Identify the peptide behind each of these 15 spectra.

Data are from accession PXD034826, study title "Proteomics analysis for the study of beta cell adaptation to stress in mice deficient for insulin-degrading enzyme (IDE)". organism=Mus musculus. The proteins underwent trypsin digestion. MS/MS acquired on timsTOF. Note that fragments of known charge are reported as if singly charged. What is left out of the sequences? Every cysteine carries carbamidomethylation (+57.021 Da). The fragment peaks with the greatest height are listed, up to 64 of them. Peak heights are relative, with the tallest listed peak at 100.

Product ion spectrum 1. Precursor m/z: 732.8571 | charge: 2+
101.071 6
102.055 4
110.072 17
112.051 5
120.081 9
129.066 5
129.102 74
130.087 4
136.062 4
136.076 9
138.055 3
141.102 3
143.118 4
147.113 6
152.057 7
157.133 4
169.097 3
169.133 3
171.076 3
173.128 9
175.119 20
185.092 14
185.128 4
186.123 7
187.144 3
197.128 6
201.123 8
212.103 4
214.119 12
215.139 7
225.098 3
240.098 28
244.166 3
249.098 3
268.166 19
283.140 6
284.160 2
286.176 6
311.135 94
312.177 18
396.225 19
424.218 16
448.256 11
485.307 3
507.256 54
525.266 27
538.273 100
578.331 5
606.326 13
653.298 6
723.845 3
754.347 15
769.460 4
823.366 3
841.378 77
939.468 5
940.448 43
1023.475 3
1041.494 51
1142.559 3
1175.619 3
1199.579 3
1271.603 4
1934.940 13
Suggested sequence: [Gln->pyro-Glu]-QQALTVSTDPEHR
Confidence in the match: 99%
PTMs: cyclisation to pyroglutamate on the N-terminus
Error: -0.6 ppm
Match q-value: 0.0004
Protein match: Coatomer subunit beta' (Copb2, O55029)
Residues: 632-644
Protein's organism: Mus musculus
Stretches of unproven order: Q1-Q2, P10-E11
Fragment ions: imm. Q = 101.071, imm. E = 102.055, imm. H = 110.072, internal-AL-CO = 157.133, internal-TV-CO = 173.128, y1 = 175.119, internal-AL = 185.128, internal-LT-CO = 187.144, internal-LT-H2O = 197.128, internal-TV = 201.123, a2 = 212.103, internal-LT = 215.139, b2 = 240.098, internal-ALT-H2O = 268.166, a3 = 283.140, internal-ALT = 286.176, b3 = 311.135, y2 = 312.177, a4 = 396.225, b4 = 424.218, b5-H2O = 507.256, b5 = 525.266, y4 = 538.273, b6-H2O = 606.326, y5 = 653.298, prec-H2O²⁺ = 723.845, y6 = 754.347, y7-H2O = 823.366, y7 = 841.378, y8 = 940.448, y9-H2O = 1023.475, y9 = 1041.494

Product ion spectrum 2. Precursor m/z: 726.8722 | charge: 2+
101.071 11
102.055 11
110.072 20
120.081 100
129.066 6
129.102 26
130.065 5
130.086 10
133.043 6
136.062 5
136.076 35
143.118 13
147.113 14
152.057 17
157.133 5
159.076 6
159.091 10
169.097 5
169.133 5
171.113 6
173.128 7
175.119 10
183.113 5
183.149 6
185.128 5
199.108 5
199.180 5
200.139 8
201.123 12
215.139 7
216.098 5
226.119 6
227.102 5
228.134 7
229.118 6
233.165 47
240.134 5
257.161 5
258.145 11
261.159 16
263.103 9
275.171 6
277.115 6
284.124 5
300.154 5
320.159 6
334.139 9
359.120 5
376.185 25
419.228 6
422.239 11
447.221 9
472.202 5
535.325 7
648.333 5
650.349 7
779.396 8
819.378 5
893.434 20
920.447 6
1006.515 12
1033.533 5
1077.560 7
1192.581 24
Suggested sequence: LFDALNEDLFQK
Confidence in the match: 99%
PTMs: none
Error: +0.1 ppm
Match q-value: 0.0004
Protein match: Heat shock 70 kDa protein 13 (Hspa13, Q8BM72)
Residues: 369-380
Protein's organism: Mus musculus
Stretches of unproven order: L1-F2
Fragment ions: imm. Q = 101.071, imm. E = 102.055, imm. F = 120.081, y1-H2O = 129.102, y1-NH3 = 130.086, y1 = 147.113, internal-AL-CO = 157.133, internal-AL = 185.128, internal-LN-CO = 200.139, internal-DL-CO = 201.123, internal-LN = 228.134, internal-DL = 229.118, a2 = 233.165, y2-H2O = 257.161, y2-NH3 = 258.145, b2 = 261.159, internal-FD = 263.103, y2 = 275.171, internal-DAL = 300.154, internal-FDA = 334.139, internal-NED = 359.120, b3 = 376.185, a4 = 419.228, y3 = 422.239, b4 = 447.221, internal-LNED = 472.202, y4 = 535.325, y5 = 650.349, y6 = 779.396, y7 = 893.434, y8 = 1006.515, y9 = 1077.560, y10 = 1192.581

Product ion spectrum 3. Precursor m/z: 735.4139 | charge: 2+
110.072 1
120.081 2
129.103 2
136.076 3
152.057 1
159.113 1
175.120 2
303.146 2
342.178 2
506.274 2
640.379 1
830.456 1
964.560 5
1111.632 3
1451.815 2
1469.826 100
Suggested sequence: SVYRPLNPLAPSR
Confidence in the match: 90%
PTMs: none
Error: -1.2 ppm
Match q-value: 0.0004
Protein match: ERO1-like protein beta (Ero1b, Q8R2E9)
Residues: 212-224
Protein's organism: Mus musculus
Stretches of unproven order: S1-R4, P5-N7, P8-A10, P11-S12
Fragment ions: imm. Y = 136.076, a2 = 159.113, y1 = 175.120, y3-NH3 = 342.178, b4 = 506.274, y6 = 640.379, b7 = 830.456, y9 = 964.560, b10 = 1111.632, prec = 1469.826

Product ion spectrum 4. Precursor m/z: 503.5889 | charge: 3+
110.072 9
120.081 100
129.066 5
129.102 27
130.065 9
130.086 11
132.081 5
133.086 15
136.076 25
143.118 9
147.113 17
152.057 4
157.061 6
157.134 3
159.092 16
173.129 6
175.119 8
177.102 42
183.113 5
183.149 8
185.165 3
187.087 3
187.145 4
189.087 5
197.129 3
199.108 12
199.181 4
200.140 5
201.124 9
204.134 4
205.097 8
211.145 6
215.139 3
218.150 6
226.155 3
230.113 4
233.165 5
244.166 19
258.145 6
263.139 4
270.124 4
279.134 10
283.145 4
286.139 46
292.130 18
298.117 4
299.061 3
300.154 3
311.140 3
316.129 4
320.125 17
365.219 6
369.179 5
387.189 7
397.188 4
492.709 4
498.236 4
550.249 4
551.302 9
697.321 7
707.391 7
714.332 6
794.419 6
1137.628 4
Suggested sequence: EWVTQASGVWFAK
Confidence in the match: 99%
PTMs: none
Error: -0.7 ppm
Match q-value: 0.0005
Protein match: Carboxypeptidase A1 (Cpa1, Q7TPZ8)
Residues: 182-194
Protein's organism: Mus musculus
Stretches of unproven order: E1-W2, V3-A6, G8-V9
Fragment ions: imm. F = 120.081, y1-H2O = 129.102, y1-NH3 = 130.086, y1 = 147.113, imm. W = 159.092, y3²⁺ = 183.113, y2-H2O = 200.140, y2-NH3 = 201.124, y2 = 218.150, b2-H2O = 298.117, b2 = 316.129, y3 = 365.219, b3-H2O = 397.188, b4-H2O = 498.236, y4 = 551.302, y6 = 707.391, y7 = 794.419

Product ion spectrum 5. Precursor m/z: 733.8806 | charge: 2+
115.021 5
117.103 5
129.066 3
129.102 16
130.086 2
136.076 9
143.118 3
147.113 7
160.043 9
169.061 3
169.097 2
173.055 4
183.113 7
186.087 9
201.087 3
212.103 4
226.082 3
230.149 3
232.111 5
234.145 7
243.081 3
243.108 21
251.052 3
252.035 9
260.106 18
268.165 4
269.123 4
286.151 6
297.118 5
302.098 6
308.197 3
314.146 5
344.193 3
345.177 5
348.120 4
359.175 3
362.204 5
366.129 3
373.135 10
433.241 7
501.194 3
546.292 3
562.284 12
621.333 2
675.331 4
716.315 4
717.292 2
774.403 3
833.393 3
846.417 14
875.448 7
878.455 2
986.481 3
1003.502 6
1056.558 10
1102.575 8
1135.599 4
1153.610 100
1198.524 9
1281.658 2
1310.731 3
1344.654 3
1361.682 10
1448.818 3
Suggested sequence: GQGAPPLPESEKEK
Confidence in the match: 90%
PTMs: none
Error: +3.7 ppm
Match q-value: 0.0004
Protein match: Solute carrier family 38 member 10 (Slc38a10, Q5I012)
Residues: 536-549
Protein's organism: Mus musculus
Stretches of unproven order: G1-Q2, P6-L7, P8-E13
Fragment ions: internal-GA = 129.066, y1-H2O = 129.102, y1-NH3 = 130.086, y1 = 147.113, b2-NH3 = 169.061, internal-AP = 169.097, b2 = 186.087, b3-NH3 = 226.082, b3 = 243.108, a4 = 286.151, b4-NH3 = 297.118, internal-PPL = 308.197, b4 = 314.146, internal-SEK = 345.177, b7 = 621.333, y7 = 846.417, y9 = 1056.558, y10-H2O = 1135.599, y10 = 1153.610, y12 = 1281.658

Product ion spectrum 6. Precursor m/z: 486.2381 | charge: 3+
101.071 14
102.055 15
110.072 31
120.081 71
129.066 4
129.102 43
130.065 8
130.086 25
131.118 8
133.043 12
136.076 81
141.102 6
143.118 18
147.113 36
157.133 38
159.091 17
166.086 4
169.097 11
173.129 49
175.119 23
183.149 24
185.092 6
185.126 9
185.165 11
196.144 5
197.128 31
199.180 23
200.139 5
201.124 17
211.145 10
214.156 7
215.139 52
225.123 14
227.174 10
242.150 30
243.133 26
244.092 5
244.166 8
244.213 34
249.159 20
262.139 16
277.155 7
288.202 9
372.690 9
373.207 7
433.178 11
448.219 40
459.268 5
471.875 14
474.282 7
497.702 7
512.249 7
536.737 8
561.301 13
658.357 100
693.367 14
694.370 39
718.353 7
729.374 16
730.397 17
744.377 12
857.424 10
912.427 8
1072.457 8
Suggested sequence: ALSLCGHEDWIR
Confidence in the match: 90%
PTMs: only the fixed ones
Error: -0.3 ppm
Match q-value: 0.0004
Stretches of unproven order: A1-L2, S3-L4, G6-H7, E8-D9
Fragment ions: imm. E = 102.055, imm. H = 110.072, imm. C(cam) = 133.043, a2 = 157.133, imm. W = 159.091, y1 = 175.119, b2 = 185.126, a3 = 244.166, y2 = 288.202, y3 = 474.282, y8²⁺ = 536.737, y5 = 718.353, y7 = 912.427, y8 = 1072.457

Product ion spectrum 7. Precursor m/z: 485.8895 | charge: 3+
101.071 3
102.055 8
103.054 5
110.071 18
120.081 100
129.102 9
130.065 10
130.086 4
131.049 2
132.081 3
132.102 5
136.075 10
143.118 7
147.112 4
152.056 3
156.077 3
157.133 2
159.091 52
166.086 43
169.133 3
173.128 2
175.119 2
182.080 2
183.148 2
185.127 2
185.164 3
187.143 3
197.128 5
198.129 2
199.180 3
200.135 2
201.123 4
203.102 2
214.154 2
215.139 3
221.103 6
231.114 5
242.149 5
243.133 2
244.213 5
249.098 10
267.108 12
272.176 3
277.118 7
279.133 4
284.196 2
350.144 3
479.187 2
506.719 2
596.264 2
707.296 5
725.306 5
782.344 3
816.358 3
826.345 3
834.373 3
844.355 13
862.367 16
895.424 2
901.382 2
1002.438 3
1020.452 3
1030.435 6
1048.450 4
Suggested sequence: TTPEYDYQWPR
Confidence in the match: 90%
PTMs: none
Error: +0.0 ppm
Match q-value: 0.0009
Protein match: Phosphorylase b kinase regulatory subunit alpha, liver isoform (Phka2, Q8BWJ3)
Residues: 742-752
Protein's organism: Mus musculus
Stretches of unproven order: P3-D6, Y7-W9
Fragment ions: imm. Q = 101.071, imm. E = 102.055, imm. Y = 136.075, imm. W = 159.091, y1 = 175.119, b2 = 203.102, y2 = 272.176, b6 = 707.296

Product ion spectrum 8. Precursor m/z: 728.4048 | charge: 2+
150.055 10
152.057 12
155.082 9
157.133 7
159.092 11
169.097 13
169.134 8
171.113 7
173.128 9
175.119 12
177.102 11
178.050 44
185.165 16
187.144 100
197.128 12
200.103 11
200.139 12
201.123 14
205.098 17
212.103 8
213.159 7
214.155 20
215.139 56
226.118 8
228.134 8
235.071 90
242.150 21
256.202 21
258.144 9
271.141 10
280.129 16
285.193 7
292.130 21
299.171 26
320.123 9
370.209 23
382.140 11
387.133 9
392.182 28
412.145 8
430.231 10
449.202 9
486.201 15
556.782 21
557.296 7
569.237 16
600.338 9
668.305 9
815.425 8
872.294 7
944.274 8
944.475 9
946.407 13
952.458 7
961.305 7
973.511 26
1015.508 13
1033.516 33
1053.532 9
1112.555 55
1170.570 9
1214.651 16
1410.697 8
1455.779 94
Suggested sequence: LQQLRDEELRR
Confidence in the match: 90%
PTMs: none
Error: -0.2 ppm
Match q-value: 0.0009
Protein match: Unconventional myosin-X (Myo10, F8VQB6)
Residues: 918-928
Protein's organism: Mus musculus
Stretches of unproven order: L1-Q2, R5-R10
Fragment ions: y1 = 175.119, a2 = 214.155, b2 = 242.150, b3 = 370.209, y7 = 973.511, y9 = 1214.651

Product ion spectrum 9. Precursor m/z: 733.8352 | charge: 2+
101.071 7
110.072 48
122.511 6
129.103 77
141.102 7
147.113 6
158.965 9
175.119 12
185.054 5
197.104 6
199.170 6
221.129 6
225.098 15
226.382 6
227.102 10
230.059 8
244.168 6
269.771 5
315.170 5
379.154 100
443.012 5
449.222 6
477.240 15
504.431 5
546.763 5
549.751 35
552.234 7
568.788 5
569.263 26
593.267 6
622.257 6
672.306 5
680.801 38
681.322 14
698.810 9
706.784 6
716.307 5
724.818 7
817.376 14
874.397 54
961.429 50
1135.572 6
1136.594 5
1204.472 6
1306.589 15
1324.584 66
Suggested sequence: AAPEHSGPQDTSGGR
Confidence in the match: 99%
PTMs: none
Error: +0.9 ppm
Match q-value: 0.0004
Protein match: RNA polymerase II subunit A C-terminal domain phosphatase (Ctdp1, Q7TSG2)
Residues: 484-498
Protein's organism: Mus musculus
Stretches of unproven order: P3-E4, P8-D10, T11-G14
Fragment ions: imm. Q = 101.071, imm. H = 110.072, y1 = 175.119, internal-HS-CO = 197.104, internal-HS = 225.098, internal-PE = 227.102, y5 = 477.240, y11²⁺ = 549.751, b6 = 593.267, y8 = 817.376, y9 = 874.397, y10 = 961.429, y13 = 1324.584

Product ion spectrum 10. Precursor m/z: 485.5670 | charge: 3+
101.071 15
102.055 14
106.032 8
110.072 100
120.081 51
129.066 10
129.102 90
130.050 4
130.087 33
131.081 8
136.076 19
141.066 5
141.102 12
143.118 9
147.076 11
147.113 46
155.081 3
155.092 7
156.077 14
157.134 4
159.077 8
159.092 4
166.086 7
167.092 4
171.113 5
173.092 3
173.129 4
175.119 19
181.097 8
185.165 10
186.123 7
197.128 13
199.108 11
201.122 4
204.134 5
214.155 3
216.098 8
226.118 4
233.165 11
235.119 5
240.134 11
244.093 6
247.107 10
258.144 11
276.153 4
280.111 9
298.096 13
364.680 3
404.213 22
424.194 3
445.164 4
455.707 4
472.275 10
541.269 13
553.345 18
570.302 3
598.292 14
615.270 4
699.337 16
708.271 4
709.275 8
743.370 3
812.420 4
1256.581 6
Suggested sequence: TPHCFLTGHGAEK
Confidence in the match: 99%
PTMs: only the fixed ones
Error: +1.3 ppm
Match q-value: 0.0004
Protein match: Isoaspartyl peptidase/L-asparaginase (Asrgl1, Q8C0M9)
Residues: 129-141
Protein's organism: Mus musculus
Stretches of unproven order: T1-P2, H3-F5, G10-A11
Fragment ions: internal-GA-CO = 101.071, imm. E = 102.055, imm. H = 110.072, imm. F = 120.081, internal-GA = 129.066, y1-H2O = 129.102, y1-NH3 = 130.087, internal-TG-CO = 131.081, internal-TG-H2O = 141.066, y1 = 147.113, internal-TG = 159.077, a2 = 171.113, b2-H2O = 181.097, b2 = 199.108, internal-PH = 235.119, y2-H2O = 258.144, y2 = 276.153, internal-HC = 298.096, y4 = 404.213, internal-HCF = 445.164, y5 = 541.269, y6 = 598.292, y7 = 699.337, y8 = 812.420, y11 = 1256.581

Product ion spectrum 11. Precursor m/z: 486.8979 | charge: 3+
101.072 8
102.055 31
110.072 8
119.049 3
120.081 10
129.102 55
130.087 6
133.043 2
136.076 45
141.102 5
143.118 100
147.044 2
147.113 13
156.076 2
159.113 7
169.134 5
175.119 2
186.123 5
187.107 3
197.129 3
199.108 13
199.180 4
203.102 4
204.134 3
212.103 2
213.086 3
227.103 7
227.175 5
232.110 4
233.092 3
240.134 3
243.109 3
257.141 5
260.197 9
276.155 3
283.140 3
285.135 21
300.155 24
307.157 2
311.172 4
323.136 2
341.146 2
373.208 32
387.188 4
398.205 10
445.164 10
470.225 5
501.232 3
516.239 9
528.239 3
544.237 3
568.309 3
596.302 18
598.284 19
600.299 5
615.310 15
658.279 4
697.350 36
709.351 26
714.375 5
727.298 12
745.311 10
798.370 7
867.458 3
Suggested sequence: FHCVGGSVQNPEK
Confidence in the match: 99%
PTMs: only the fixed ones
Error: -0.2 ppm
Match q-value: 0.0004
Protein match: Neuroendocrine convertase 2 (Pcsk2, P21661)
Residues: 465-477
Protein's organism: Mus musculus
Stretches of unproven order: F1-H2, Q9-N10
Fragment ions: imm. Q = 101.072, imm. E = 102.055, imm. H = 110.072, imm. F = 120.081, y1-H2O = 129.102, y1-NH3 = 130.087, imm. C(cam) = 133.043, y1 = 147.113, y3²⁺ = 187.107, a2 = 257.141, y2 = 276.155, b2 = 285.135, internal-NPE-H2O = 323.136, internal-NPE = 341.146, y3 = 373.208, b3 = 445.164, y4-NH3 = 470.225, a4 = 516.239, b4 = 544.237, y5-NH3 = 598.284, y5 = 615.310, b6 = 658.279, y6-NH3 = 697.350, y6 = 714.375, b7-H2O = 727.298, b7 = 745.311

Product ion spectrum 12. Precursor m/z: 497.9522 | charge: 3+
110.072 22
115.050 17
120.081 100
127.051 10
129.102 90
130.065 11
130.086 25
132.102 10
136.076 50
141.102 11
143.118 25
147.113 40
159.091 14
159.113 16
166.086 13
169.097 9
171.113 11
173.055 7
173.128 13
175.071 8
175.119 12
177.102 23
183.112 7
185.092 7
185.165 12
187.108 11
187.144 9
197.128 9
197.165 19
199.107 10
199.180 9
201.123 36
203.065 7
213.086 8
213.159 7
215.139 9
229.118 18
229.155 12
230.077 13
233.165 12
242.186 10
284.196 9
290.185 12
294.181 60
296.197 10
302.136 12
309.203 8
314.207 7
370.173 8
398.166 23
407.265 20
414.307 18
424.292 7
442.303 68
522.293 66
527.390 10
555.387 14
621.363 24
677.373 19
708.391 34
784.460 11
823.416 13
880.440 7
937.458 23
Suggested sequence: KLSLLGGDSVDIFK
Confidence in the match: 99%
PTMs: none
Error: +0.2 ppm
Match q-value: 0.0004
Protein match: Bile salt-activated lipase (Cel, Q64285)
Residues: 39-52
Protein's organism: Mus musculus
Stretches of unproven order: K1-L2, S3-L4
Fragment ions: internal-GG = 115.050, imm. F = 120.081, y1-H2O = 129.102, y1-NH3 = 130.086, internal-LG-CO = 143.118, y1 = 147.113, internal-SV-CO = 159.113, internal-SV-H2O = 169.097, internal-LG = 171.113, internal-GD = 173.055, internal-LS-CO = 173.128, internal-DS-CO = 175.071, internal-LS-H2O = 183.112, internal-SV = 187.108, internal-LS = 201.123, internal-DS = 203.065, internal-DI = 229.118, internal-GGD = 230.077, b2 = 242.186, internal-LLG = 284.196, y2 = 294.181, internal-LSL-H2O = 296.197, internal-DSV = 302.136, internal-LSL = 314.207, y3 = 407.265, a4 = 414.307, b4-H2O = 424.292, b4 = 442.303, y4 = 522.293, a5 = 527.390, b5 = 555.387, y5 = 621.363, y6 = 708.391, b8 = 784.460, y7 = 823.416, y8 = 880.440, y9 = 937.458

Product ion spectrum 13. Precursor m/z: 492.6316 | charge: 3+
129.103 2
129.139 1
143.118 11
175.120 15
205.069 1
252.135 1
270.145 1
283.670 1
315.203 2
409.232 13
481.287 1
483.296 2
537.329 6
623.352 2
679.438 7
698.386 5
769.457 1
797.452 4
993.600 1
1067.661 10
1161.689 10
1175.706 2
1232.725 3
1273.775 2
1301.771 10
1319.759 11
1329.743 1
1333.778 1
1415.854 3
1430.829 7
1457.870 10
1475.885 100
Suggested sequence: QRALPLVPAAAAAAR
Confidence in the match: 90%
PTMs: none
Error: -0.2 ppm
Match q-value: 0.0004
Protein match: Uncharacterized protein (Fndc10, Q8BX63)
Residues: 129-143
Protein's organism: Mus musculus
Stretches of unproven order: Q1-P5, P8-A14
Fragment ions: y1 = 175.120, b5²⁺ = 283.670, b6 = 679.438, y8 = 698.386, y9 = 797.452, a14 = 1273.775, b14 = 1301.771

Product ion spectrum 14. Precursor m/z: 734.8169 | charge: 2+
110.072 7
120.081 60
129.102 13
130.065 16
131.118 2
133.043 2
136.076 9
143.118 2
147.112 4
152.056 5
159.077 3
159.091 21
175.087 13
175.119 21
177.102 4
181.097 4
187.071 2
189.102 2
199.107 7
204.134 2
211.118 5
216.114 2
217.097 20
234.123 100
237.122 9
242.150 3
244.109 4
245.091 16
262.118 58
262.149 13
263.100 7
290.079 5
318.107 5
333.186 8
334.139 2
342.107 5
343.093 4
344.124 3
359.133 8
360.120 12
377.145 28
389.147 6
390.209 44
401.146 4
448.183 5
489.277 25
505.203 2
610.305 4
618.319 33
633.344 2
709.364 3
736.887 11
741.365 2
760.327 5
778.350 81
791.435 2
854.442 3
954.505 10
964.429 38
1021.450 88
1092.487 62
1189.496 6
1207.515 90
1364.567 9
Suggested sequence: NFDAGWCEVGASR
Confidence in the match: 99%
PTMs: only the fixed ones
Error: -0.6 ppm
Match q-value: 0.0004
Protein match: Carboxypeptidase B (Cpb1, B2RS76)
Residues: 251-263
Protein's organism: Mus musculus
Stretches of unproven order: N1-F2
Fragment ions: imm. F = 120.081, imm. C(cam) = 133.043, internal-AS = 159.077, imm. W = 159.091, y1 = 175.119, internal-DA = 187.071, a2 = 234.123, b2-H2O = 244.109, b2-NH3 = 245.091, b2 = 262.118, y2 = 262.149, internal-FD = 263.100, internal-CE = 290.079, y3 = 333.186, internal-FDA = 334.139, b3-H2O = 359.133, b3-NH3 = 360.120, b3 = 377.145, internal-CEV = 389.147, y4 = 390.209, b4 = 448.183, y5 = 489.277, b5 = 505.203, y6 = 618.319, y7 = 778.350, y8 = 964.429, y9 = 1021.450, y10 = 1092.487, y11 = 1207.515

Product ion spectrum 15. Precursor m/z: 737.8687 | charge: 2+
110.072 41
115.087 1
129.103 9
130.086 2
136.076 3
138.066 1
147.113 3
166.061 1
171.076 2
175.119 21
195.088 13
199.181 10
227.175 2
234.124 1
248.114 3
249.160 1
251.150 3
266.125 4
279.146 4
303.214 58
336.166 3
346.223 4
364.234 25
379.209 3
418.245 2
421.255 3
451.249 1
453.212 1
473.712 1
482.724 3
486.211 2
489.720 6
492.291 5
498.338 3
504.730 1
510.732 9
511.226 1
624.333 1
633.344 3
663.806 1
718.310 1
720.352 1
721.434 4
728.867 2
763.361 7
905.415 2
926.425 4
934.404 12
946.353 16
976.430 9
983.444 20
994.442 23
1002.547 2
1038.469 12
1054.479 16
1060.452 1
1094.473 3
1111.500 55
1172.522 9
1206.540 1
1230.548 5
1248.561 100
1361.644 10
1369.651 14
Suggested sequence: IIHGAGYSEEDKR
Confidence in the match: 99%
PTMs: none
Error: +1.1 ppm
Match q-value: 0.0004
Protein match: Guanine nucleotide-binding protein subunit alpha-11 (Gna11, P21278)
Residues: 61-73
Protein's organism: Mus musculus
Stretches of unproven order: S8-E10
Fragment ions: imm. H = 110.072, imm. Y = 136.076, y1 = 175.119, internal-HG = 195.088, a2 = 199.181, b2 = 227.175, internal-IH = 251.150, internal-HGA = 266.125, y2 = 303.214, b3-H2O = 346.223, b3 = 364.234, internal-IHGA = 379.209, y3 = 418.245, b4 = 421.255, b5 = 492.291, prec-H2O²⁺ = 728.867, y6 = 763.361, y7 = 926.425, y8 = 983.444, y9 = 1054.479, y10-NH3 = 1094.473, y10 = 1111.500, b11 = 1172.522, y11-H2O = 1230.548, y11 = 1248.561, y12 = 1361.644